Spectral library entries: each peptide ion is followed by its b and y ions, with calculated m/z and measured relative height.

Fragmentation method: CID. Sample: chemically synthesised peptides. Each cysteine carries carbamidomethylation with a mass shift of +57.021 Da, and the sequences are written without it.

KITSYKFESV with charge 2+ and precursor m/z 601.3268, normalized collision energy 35
```text
mz 205.118, h 8, ann y2;
mz 242.186, h 10, ann b2;
mz 297.168, h 1, ann b5^2;
mz 305.166, h 1, ann y5^2;
mz 334.161, h 2, ann y3;
mz 343.234, h 6, ann b3;
mz 361.216, h 1, ann b6^2;
mz 430.213, h 3, ann y7^2;
mz 430.266, h 3, ann b4;
mz 434.750, h 1, ann b7^2;
mz 481.229, h 7, ann y4;
mz 499.271, h 16, ann b8^2;
mz 537.279, h 1, ann y9^2;
mz 542.787, h 26, ann b9^2;
mz 593.329, h 16, ann b5;
mz 609.324, h 10, ann y5;
mz 721.424, h 14, ann b6;
mz 772.388, h 14, ann y6;
mz 859.420, h 21, ann y7;
mz 868.493, h 9, ann b7;
mz 960.467, h 100, ann y8;
mz 997.535, h 20, ann b8;
mz 1073.551, h 44, ann y9;
mz 1084.567, h 2, ann b9
```

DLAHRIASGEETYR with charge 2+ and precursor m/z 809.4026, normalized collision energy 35
```text
mz 229.118, h 1, ann b2;
mz 300.155, h 1, ann b3;
mz 338.182, h 1, ann y2;
mz 389.222, h 1, ann b7^2;
mz 421.188, h 1, ann y7^2;
mz 437.214, h 1, ann b4;
mz 439.230, h 6, ann y3;
mz 456.707, h 1, ann y8^2;
mz 461.249, h 1, ann b9^2;
mz 513.249, h 1, ann y9^2;
mz 525.770, h 1, ann b10^2;
mz 568.273, h 8, ann y4;
mz 590.291, h 1, ann b11^2;
mz 591.299, h 2, ann y10^2;
mz 593.315, h 3, ann b5;
mz 640.815, h 1, ann b12^2;
mz 659.829, h 3, ann y11^2;
mz 695.347, h 4, ann y12^2;
mz 697.315, h 1, ann y5;
mz 706.399, h 1, ann b6;
mz 722.347, h 1, ann b13^2;
mz 751.889, h 100, ann y13^2;
mz 754.337, h 3, ann y6;
mz 777.437, h 5, ann b7;
mz 841.369, h 4, ann y7;
mz 864.469, h 1, ann b8;
mz 912.406, h 7, ann y8;
mz 921.490, h 1, ann b9;
mz 1025.490, h 11, ann y9;
mz 1050.533, h 8, ann b10;
mz 1179.575, h 7, ann b11;
mz 1181.591, h 1, ann y10;
mz 1280.623, h 1, ann b12;
mz 1318.650, h 1, ann y11;
mz 1389.687, h 1, ann y12;
mz 1443.686, h 3, ann b13
```

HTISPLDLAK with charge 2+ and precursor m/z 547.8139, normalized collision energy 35
```text
mz 218.150, h 6, ann y2;
mz 239.114, h 47, ann b2;
mz 268.645, h 1, ann b5^2;
mz 280.176, h 1, ann y5^2;
mz 325.187, h 1, ann b6^2;
mz 331.234, h 33, ann y3;
mz 352.198, h 7, ann b3;
mz 372.219, h 1, ann y7^2;
mz 382.701, h 1, ann b7^2;
mz 439.230, h 10, ann b4;
mz 439.243, h 10, ann b8^2;
mz 446.261, h 5, ann y4;
mz 474.761, h 6, ann b9^2;
mz 479.284, h 3, ann y9^2;
mz 536.283, h 4, ann b5;
mz 559.345, h 1, ann y5;
mz 649.367, h 1, ann b6;
mz 656.398, h 13, ann y6;
mz 743.430, h 39, ann y7;
mz 764.394, h 30, ann b7;
mz 856.514, h 100, ann y8;
mz 877.478, h 8, ann b8;
mz 948.515, h 22, ann b9;
mz 957.562, h 44, ann y9
```

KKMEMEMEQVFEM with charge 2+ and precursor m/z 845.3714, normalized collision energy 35
```text
mz 257.197, h 1, ann b2;
mz 279.101, h 2, ann y2;
mz 388.238, h 1, ann b3;
mz 389.185, h 3, ann b6^2;
mz 426.169, h 6, ann y3;
mz 517.280, h 4, ann b4;
mz 519.227, h 1, ann b8^2;
mz 525.238, h 2, ann y4;
mz 583.256, h 3, ann b9^2;
mz 632.790, h 8, ann b10^2;
mz 648.321, h 8, ann b5;
mz 653.296, h 5, ann y5;
mz 706.325, h 34, ann b11^2;
mz 770.846, h 100, ann b12^2;
mz 777.363, h 13, ann b6;
mz 781.324, h 9, ann y12^2;
mz 782.339, h 18, ann y6;
mz 908.404, h 8, ann b7;
mz 913.379, h 3, ann y7;
mz 1037.446, h 11, ann b8;
mz 1042.422, h 2, ann y8;
mz 1165.505, h 10, ann b9;
mz 1173.463, h 2, ann y9;
mz 1264.573, h 33, ann b10;
mz 1302.505, h 1, ann y10;
mz 1411.642, h 11, ann b11;
mz 1433.546, h 1, ann y11;
mz 1540.684, h 1, ann b12;
mz 1561.641, h 2, ann y12
```

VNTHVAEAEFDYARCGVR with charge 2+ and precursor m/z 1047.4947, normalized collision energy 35
```text
mz 331.209, h 1, ann y3;
mz 452.225, h 9, ann b4;
mz 476.230, h 1, ann b9^2;
mz 491.239, h 5, ann y4;
mz 551.294, h 19, ann b5;
mz 572.272, h 2, ann y9^2;
mz 607.278, h 1, ann b11^2;
mz 622.331, h 9, ann b6;
mz 636.793, h 1, ann y10^2;
mz 647.341, h 2, ann y5;
mz 672.312, h 6, ann y11^2;
mz 718.378, h 5, ann y6;
mz 724.328, h 3, ann b13^2;
mz 736.833, h 1, ann y12^2;
mz 751.373, h 16, ann b7;
mz 772.352, h 9, ann y13^2;
mz 802.379, h 5, ann b14^2;
mz 821.886, h 15, ann y14^2;
mz 822.410, h 13, ann b8;
mz 881.441, h 100, ann y7;
mz 882.394, h 24, ann b15^2;
mz 890.415, h 10, ann y15^2;
mz 910.905, h 5, ann b16^2;
mz 940.939, h 15, ann y16^2;
mz 951.453, h 21, ann b9;
mz 960.439, h 14, ann b17^2;
mz 996.468, h 11, ann y8;
mz 1098.521, h 9, ann b10;
mz 1143.536, h 14, ann y9;
mz 1213.548, h 73, ann b11;
mz 1272.579, h 3, ann y10;
mz 1343.616, h 19, ann y11;
mz 1376.612, h 3, ann b12;
mz 1447.649, h 3, ann b13;
mz 1472.659, h 3, ann y12;
mz 1543.696, h 6, ann y13;
mz 1603.750, h 4, ann b14;
mz 1642.764, h 2, ann y14;
mz 1763.781, h 1, ann b15;
mz 1779.823, h 1, ann y15;
mz 1820.802, h 2, ann b16;
mz 1880.871, h 1, ann y16;
mz 1919.870, h 8, ann b17;
mz 1994.914, h 1, ann y17
```

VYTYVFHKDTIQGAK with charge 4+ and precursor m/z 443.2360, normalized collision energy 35
```text
mz 138.089, h 1, ann y3^2;
mz 147.113, h 1, ann y1;
mz 202.119, h 1, ann y4^2;
mz 218.150, h 1, ann y2;
mz 258.661, h 1, ann y5^2;
mz 263.139, h 7, ann b2;
mz 275.171, h 1, ann y3;
mz 287.499, h 1, ann y8^3;
mz 309.184, h 1, ann y6^2;
mz 333.186, h 1, ann y9^3;
mz 364.187, h 1, ann b3;
mz 382.208, h 1, ann y10^3;
mz 385.194, h 1, ann b9^3;
mz 403.230, h 3, ann y4;
mz 415.231, h 1, ann y11^3;
mz 418.877, h 1, ann b10^3;
mz 455.727, h 1, ann b7^2;
mz 456.571, h 1, ann b11^3;
mz 469.586, h 3, ann y12^3;
mz 499.258, h 2, ann b12^3;
mz 499.275, h 2, ann y9^2;
mz 503.268, h 100, ann y13^3;
mz 516.314, h 1, ann y5;
mz 518.265, h 1, ann b13^3;
mz 519.774, h 1, ann b8^2;
mz 527.250, h 1, ann b4;
mz 541.944, h 1, ann b14^3;
mz 557.623, h 36, ann y14^3;
mz 572.809, h 4, ann y10^2;
mz 617.362, h 1, ann y6;
mz 622.343, h 5, ann y11^2;
mz 626.318, h 1, ann b5;
mz 684.353, h 1, ann b11^2;
mz 703.875, h 4, ann y12^2;
mz 732.389, h 1, ann y7;
mz 754.399, h 1, ann y13^2;
mz 773.387, h 1, ann b6;
mz 812.412, h 1, ann b14^2;
mz 860.484, h 1, ann y8;
mz 997.543, h 1, ann y9
```

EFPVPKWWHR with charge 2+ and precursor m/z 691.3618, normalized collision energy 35
```text
mz 277.118, h 6, ann b2;
mz 312.178, h 2, ann y2;
mz 374.171, h 6, ann b3;
mz 406.719, h 2, ann y5^2;
mz 442.737, h 1, ann b7^2;
mz 455.246, h 67, ann y6^2;
mz 473.239, h 4, ann b4;
mz 498.257, h 13, ann y3;
mz 504.780, h 4, ann y7^2;
mz 553.306, h 100, ann y8^2;
mz 570.292, h 3, ann b5;
mz 604.306, h 5, ann b9^2;
mz 626.841, h 61, ann y9^2;
mz 684.336, h 24, ann y4;
mz 698.387, h 1, ann b6;
mz 812.431, h 5, ann y5;
mz 884.466, h 3, ann b7;
mz 909.484, h 91, ann y6;
mz 1008.553, h 5, ann y7;
mz 1070.546, h 2, ann b8;
mz 1105.605, h 14, ann y8;
mz 1207.605, h 5, ann b9;
mz 1252.674, h 1, ann y9
```

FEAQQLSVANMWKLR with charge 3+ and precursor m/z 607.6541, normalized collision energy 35
```text
mz 175.119, h 1, ann y1;
mz 277.118, h 12, ann b2;
mz 288.203, h 1, ann y2;
mz 348.155, h 3, ann b3;
mz 367.213, h 1, ann y5^2;
mz 416.298, h 1, ann y3;
mz 424.234, h 1, ann y6^2;
mz 459.753, h 2, ann y7^2;
mz 476.214, h 2, ann b4;
mz 509.287, h 3, ann y8^2;
mz 552.803, h 11, ann y9^2;
mz 602.377, h 2, ann y4;
mz 604.273, h 1, ann b5;
mz 609.345, h 1, ann y10^2;
mz 673.374, h 14, ann y11^2;
mz 717.357, h 2, ann b6;
mz 733.418, h 1, ann y5;
mz 737.403, h 13, ann y12^2;
mz 767.380, h 1, ann b13^2;
mz 772.922, h 100, ann y13^2;
mz 804.389, h 1, ann b7;
mz 823.922, h 1, ann b14^2;
mz 837.443, h 8, ann y14^2;
mz 847.461, h 1, ann y6;
mz 903.457, h 1, ann b8;
mz 918.498, h 1, ann y7;
mz 974.494, h 1, ann b9;
mz 1017.566, h 1, ann y8;
mz 1088.537, h 1, ann b10;
mz 1104.598, h 1, ann y9;
mz 1217.682, h 1, ann y10;
mz 1219.578, h 1, ann b11;
mz 1345.741, h 1, ann y11;
mz 1405.657, h 1, ann b12
```

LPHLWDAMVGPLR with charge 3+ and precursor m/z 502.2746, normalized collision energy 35
```text
mz 175.119, h 1, ann y1;
mz 193.132, h 4, ann y3^2;
mz 211.144, h 1, ann b2;
mz 221.642, h 2, ann y4^2;
mz 231.147, h 1, ann b4^2;
mz 271.176, h 21, ann y5^2;
mz 288.203, h 2, ann y2;
mz 324.187, h 1, ann b5^2;
mz 336.697, h 7, ann y6^2;
mz 348.203, h 1, ann b3;
mz 372.215, h 2, ann y7^2;
mz 381.700, h 2, ann b6^2;
mz 385.256, h 30, ann y3;
mz 417.219, h 6, ann b7^2;
mz 429.729, h 1, ann y8^2;
mz 442.277, h 100, ann y4;
mz 461.287, h 2, ann b4;
mz 482.739, h 35, ann b8^2;
mz 532.273, h 71, ann b9^2;
mz 541.346, h 48, ann y5;
mz 560.784, h 28, ann b10^2;
mz 579.310, h 1, ann y10^2;
mz 647.366, h 4, ann b5;
mz 665.852, h 2, ann b12^2;
mz 672.386, h 5, ann y6;
mz 696.366, h 1, ann y12^2;
mz 743.423, h 1, ann y7;
mz 762.393, h 3, ann b6;
mz 833.430, h 8, ann b7;
mz 858.450, h 1, ann y8;
mz 964.471, h 24, ann b8;
mz 1063.539, h 2, ann b9;
mz 1120.561, h 1, ann b10
```

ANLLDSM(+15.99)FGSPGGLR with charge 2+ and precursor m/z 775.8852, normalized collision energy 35
```text
mz 288.203, h 1, ann y2;
mz 299.171, h 9, ann b3;
mz 322.180, h 1, ann y7^2;
mz 345.224, h 2, ann y3;
mz 395.714, h 1, ann y8^2;
mz 402.246, h 3, ann y4;
mz 412.255, h 6, ann b4;
mz 469.232, h 1, ann y9^2;
mz 499.299, h 100, ann y5;
mz 512.748, h 1, ann y10^2;
mz 527.282, h 8, ann b5;
mz 586.331, h 25, ann y6;
mz 614.314, h 3, ann b6;
mz 626.803, h 8, ann y12^2;
mz 643.352, h 36, ann y7;
mz 683.345, h 25, ann y13^2;
mz 740.367, h 3, ann y14^2;
mz 761.350, h 12, ann b7;
mz 790.421, h 26, ann y8;
mz 908.418, h 12, ann b8;
mz 937.456, h 10, ann y9;
mz 965.440, h 12, ann b9;
mz 1024.488, h 25, ann y10;
mz 1052.472, h 46, ann b10;
mz 1139.515, h 40, ann y11;
mz 1149.525, h 1, ann b11;
mz 1206.546, h 3, ann b12;
mz 1252.599, h 12, ann y12;
mz 1263.567, h 2, ann b13;
mz 1365.683, h 1, ann y13;
mz 1376.651, h 6, ann b14
```

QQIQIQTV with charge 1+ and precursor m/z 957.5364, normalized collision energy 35
```text
mz 347.193, h 6, ann y3;
mz 370.208, h 34, ann b3;
mz 460.277, h 6, ann y4;
mz 498.267, h 38, ann b4;
mz 588.335, h 33, ann y5;
mz 611.351, h 100, ann b5;
mz 701.419, h 29, ann y6;
mz 739.410, h 87, ann b6;
mz 829.478, h 2, ann y7;
mz 840.457, h 84, ann b7
```